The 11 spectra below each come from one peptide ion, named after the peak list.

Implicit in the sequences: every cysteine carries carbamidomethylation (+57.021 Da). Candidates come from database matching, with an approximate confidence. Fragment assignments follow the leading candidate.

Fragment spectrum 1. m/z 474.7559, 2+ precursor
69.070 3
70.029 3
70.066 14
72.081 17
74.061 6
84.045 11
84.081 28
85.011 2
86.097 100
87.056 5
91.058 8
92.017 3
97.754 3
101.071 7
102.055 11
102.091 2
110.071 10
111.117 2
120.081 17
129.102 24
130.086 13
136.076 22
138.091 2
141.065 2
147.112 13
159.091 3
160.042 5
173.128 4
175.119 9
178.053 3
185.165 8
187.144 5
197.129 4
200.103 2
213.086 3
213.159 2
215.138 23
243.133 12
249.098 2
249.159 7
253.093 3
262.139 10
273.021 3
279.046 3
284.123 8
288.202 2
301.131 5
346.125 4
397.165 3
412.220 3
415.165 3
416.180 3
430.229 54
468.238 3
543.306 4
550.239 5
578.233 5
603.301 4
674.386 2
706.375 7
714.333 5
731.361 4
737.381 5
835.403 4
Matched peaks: 86.097 Imm-L/I, 430.229 y4, 84.081 Imm-K-17, 129.102 y1-18, 215.138 a2, 136.076 Imm-Y, 70.066 Imm-P, 147.112 y1, 130.086 y1-17, 243.133 b2, 102.055 Imm-E, 84.045 Imm-E-18, 262.139 y2, 284.123 int. PAD, 706.375 y6, 543.306 y5, 412.220 y4-18
Likeliest peptide: LEYIPADK
Confidence: very strong, 99%

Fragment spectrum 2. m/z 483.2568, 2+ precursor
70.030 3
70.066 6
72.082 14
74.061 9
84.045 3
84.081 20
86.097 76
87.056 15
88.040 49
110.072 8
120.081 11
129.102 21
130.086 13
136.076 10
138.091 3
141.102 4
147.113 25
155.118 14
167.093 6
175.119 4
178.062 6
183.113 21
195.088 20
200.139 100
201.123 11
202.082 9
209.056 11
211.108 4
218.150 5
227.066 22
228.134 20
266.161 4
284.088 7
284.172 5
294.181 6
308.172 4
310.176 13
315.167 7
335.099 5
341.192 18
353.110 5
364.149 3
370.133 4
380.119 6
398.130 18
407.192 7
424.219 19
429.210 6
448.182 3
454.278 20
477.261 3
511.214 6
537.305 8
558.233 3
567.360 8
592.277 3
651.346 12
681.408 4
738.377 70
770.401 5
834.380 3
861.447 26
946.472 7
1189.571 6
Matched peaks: 200.139 a2, 86.097 Imm-L/I, 738.377 y6, 147.113 y1, 129.102 y1-18, 183.113 int. LS-18, 228.134 b2, 84.081 Imm-K-17, 424.219 y3, 87.056 a1, 310.176 y2, 130.086 y1-17, 651.346 y5, 201.123 int. LS, 136.076 Imm-Y, 202.082 int. SN, 537.305 y4, 315.167 b3, 407.192 y3-17, 429.210 b4, 211.108 b2-17
Likeliest peptide: NLSNINYK
Confidence: very strong, 99%

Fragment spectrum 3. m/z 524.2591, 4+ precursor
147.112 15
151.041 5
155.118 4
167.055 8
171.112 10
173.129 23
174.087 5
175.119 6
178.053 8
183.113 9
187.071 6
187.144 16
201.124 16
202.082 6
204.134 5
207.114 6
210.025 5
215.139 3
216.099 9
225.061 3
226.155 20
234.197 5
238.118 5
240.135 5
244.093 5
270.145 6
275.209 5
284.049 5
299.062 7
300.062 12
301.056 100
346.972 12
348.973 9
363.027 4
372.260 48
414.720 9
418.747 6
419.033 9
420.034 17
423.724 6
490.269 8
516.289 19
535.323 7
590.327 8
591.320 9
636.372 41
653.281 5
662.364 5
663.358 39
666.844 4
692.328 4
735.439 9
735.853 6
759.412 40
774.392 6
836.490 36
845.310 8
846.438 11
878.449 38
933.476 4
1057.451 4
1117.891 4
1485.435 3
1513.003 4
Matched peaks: 372.260 y3, 636.372 y5, 836.490 y7, 147.112 y1, 735.439 y6, 490.269 int. TYPK, 535.323 y4, 202.082 b2, 418.747 y7(2+), 174.087 a2, 275.209 y2
Likeliest peptide: NSIGHGYEDEGVTVTYPKK
Confidence: strong, 90%

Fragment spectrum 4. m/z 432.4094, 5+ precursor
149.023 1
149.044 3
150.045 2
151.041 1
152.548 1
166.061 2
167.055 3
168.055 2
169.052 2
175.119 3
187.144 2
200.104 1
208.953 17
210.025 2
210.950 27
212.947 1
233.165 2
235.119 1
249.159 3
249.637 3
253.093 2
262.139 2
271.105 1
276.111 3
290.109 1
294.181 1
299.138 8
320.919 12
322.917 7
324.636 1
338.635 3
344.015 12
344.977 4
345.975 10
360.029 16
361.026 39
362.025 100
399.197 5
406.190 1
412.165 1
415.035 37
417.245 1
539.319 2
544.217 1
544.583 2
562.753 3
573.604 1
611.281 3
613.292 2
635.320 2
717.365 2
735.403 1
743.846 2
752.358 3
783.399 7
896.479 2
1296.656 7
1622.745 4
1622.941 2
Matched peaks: 783.399 y7, 399.197 y3, 249.159 a2, 249.637 y4(2+), 262.139 y2, 613.292 y5, 896.479 y8, 200.104 y3(2+), 573.604 y15(3+)
Likeliest peptide: IYYPHGCSHFLGLDVHDK
Confidence: strong, 90%

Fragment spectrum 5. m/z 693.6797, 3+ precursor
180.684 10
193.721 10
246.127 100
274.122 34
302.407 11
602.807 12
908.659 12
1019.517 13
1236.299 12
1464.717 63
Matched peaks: 246.127 a2, 1464.717 y12, 274.122 b2, 1019.517 y8, 602.807 y10(2+)
Likeliest peptide: CILLDPYANAFYKDFTK
Confidence: strong, 90%

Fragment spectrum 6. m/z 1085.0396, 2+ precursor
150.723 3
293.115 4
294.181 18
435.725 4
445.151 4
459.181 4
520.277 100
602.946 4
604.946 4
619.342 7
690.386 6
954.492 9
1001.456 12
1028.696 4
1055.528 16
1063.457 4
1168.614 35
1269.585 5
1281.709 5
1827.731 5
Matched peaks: 520.277 y4, 1168.614 y10, 294.181 y2, 1055.528 y9, 1001.456 b9, 954.492 y8, 619.342 y5, 690.386 y6, 1281.709 y11, 459.181 int. NDTQ
Likeliest peptide: LSDNDTQNIITTYAVPEFK
Confidence: strong, 90%

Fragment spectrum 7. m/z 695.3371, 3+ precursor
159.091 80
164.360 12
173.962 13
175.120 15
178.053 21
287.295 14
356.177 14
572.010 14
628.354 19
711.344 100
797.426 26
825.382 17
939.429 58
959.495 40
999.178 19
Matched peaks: 711.344 y5, 159.091 Imm-W, 939.429 y7, 959.495 b10, 628.354 b7, 825.382 y6, 175.120 y1, 356.177 y5(2+)
Likeliest peptide: KSVANGAPAYWNNPYFER
Confidence: strong, 90%

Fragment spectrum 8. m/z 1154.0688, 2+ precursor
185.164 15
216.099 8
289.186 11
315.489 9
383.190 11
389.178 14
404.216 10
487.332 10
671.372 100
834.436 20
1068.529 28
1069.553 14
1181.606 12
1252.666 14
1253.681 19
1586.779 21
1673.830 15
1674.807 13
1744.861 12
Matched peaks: 671.372 y7, 1068.529 y10, 1586.779 y16, 834.436 y8, 1673.830 y17, 1252.666 y12, 1181.606 y11, 1744.861 y18, 383.190 int. PVAD, 289.186 y3, 404.216 y4, 216.099 int. SQ
Likeliest peptide: LSQFSASGGGYAISFYPVADAAK
Confidence: strong, 90%

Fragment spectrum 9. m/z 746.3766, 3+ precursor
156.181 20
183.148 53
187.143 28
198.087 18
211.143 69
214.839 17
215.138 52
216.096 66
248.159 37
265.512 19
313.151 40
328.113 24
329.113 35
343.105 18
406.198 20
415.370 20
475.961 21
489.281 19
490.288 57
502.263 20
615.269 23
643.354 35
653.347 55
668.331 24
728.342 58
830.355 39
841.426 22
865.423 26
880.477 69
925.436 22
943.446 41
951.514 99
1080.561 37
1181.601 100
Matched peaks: 1181.601 y10, 951.514 y8, 880.477 y7, 216.096 b2, 490.288 y4, 653.347 y5, 215.138 int. LT, 943.446 b9, 313.151 b3, 830.355 b8, 248.159 y2, 1080.561 y9, 187.143 int. LT-28, 328.113 int. PDD, 925.436 b9-18, 406.198 int. YLE, 198.087 b2-18
Likeliest peptide: TNPDDSSLILTEANLYLETK
Confidence: very strong, 99%

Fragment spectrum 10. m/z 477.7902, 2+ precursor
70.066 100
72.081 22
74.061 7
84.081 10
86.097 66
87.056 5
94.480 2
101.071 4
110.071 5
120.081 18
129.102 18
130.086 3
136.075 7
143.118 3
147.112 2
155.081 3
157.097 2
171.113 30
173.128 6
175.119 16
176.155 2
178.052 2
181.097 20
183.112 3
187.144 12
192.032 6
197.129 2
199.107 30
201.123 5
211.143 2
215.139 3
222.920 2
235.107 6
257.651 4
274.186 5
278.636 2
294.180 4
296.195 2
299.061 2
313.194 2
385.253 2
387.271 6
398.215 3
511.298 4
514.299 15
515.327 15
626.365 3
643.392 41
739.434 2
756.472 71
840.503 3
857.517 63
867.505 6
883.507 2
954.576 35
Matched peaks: 70.066 Imm-P, 756.472 y6, 86.097 Imm-L/I, 857.517 y7, 643.392 y5, 954.576 p, 171.113 a2, 199.107 b2, 72.081 Imm-V, 181.097 b2-18, 175.119 y1, 515.327 y4, 187.144 int. TI-28, 74.061 Imm-T, 387.271 y3, 274.186 y2, 294.180 b3-18, 101.071 Imm-Q, 215.139 int. TI, 626.365 y5-17, 197.129 int. TI-18
Likeliest peptide: PTIQQLVR
Confidence: very strong, 99%

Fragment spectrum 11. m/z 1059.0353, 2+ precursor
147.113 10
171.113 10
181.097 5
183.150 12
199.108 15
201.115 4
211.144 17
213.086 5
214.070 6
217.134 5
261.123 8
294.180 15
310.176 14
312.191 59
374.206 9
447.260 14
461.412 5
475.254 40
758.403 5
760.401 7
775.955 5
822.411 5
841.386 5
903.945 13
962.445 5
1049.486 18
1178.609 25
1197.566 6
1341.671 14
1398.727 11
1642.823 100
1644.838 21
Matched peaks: 1642.823 y14, 312.191 b3, 475.254 b4, 1178.609 y10, 211.144 int. PL, 199.108 b2, 294.180 b3-18, 447.260 a4, 310.176 y2, 1341.671 y11, 183.150 int. PL-28, 147.113 y1, 171.113 a2, 374.206 int. PLY, 261.123 int. YP, 758.403 y6, 181.097 b2-18
Likeliest peptide: TPLYPFGYGLSYTSFIYK
Confidence: strong, 90%

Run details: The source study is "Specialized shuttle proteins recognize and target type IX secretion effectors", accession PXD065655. Sample organism: Flavobacterium johnsoniae. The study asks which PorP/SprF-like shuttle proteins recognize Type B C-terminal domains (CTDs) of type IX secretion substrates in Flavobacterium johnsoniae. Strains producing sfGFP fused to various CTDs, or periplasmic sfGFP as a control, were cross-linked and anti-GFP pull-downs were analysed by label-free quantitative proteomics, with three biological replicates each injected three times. The proteins were cleaved with trypsin. Mass spectrometer: Q Exactive Plus. The software merged each recognised isotope cluster into one peak at charge 1.